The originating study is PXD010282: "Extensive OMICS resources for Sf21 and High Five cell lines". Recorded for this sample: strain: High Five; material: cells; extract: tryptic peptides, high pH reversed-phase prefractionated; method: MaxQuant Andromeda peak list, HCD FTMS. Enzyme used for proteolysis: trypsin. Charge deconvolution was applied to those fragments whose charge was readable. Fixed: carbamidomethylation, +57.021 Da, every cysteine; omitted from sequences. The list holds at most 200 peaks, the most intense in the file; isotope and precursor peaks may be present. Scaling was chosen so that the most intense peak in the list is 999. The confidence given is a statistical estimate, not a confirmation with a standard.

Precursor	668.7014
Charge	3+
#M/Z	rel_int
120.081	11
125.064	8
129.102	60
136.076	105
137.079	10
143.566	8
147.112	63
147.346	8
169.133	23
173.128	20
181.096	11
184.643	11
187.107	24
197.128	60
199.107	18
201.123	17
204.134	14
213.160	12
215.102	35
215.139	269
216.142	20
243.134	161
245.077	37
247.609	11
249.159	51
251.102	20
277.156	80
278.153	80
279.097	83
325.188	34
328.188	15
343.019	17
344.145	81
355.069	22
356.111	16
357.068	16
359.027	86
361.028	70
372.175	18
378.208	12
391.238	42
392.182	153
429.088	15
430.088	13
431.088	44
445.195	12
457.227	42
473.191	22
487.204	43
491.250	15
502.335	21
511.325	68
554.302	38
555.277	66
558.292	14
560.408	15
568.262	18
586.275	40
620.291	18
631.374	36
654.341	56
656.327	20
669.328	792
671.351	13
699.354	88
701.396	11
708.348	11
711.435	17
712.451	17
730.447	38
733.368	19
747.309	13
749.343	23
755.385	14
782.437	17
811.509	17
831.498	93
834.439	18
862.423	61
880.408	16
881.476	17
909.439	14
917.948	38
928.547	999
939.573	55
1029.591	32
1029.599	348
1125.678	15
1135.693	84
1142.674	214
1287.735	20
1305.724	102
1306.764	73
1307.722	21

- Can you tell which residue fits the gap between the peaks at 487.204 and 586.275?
  They sit 99.071 apart, and that matches valine (V) (residue mass 99.068).

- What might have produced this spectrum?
  LEEDVLYLTPTVEQVKK
Probability: 99%

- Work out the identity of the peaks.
  129.10 [y1-H2O], 136.08 [Imm-Y], 137.08 [Imm-Y isotope], 147.11 [y1], 173.13 [int. TV-CO], 181.10 [int. TP-H2O], 187.11 [int. DV-CO], 199.11 [int. TP], 201.12 [int. TV], 213.16 [int. VL], 215.10 [int. DV], 215.14 [a2], 216.14 [a2 isotope], 243.13 [b2], 245.08 [int. ED], 249.16 [int. LY-CO], 277.16 [int. LY], 328.19 [int. DVL], 344.15 [int. EDV], 372.18 [b3], 457.23 [int. EDVL], 473.19 [int. EEDV], 487.20 [b4], 491.25 [int. DVLY], 502.34 [y4], 555.28 [int. PTVEQ], 568.26 [b5-H2O], 586.28 [b5], 631.37 [y5], 654.34 [int. PTVEQV], 699.35 [b6], 701.40 [y12-NH3++], 730.45 [y6], 831.50 [y7], 862.42 [b7], 881.48 [y15++], 928.55 [y8], 1029.59 [y9], 1142.67 [y10], 1287.74 [y11-H2O], 1305.72 [y11]

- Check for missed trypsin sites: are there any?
  1, C-terminal to K16.

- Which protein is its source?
  Cytochrome b-c1 complex subunit 7 (LOC113502006, A0A7E5WG99, Trichoplusia ni), residues 80 to 96.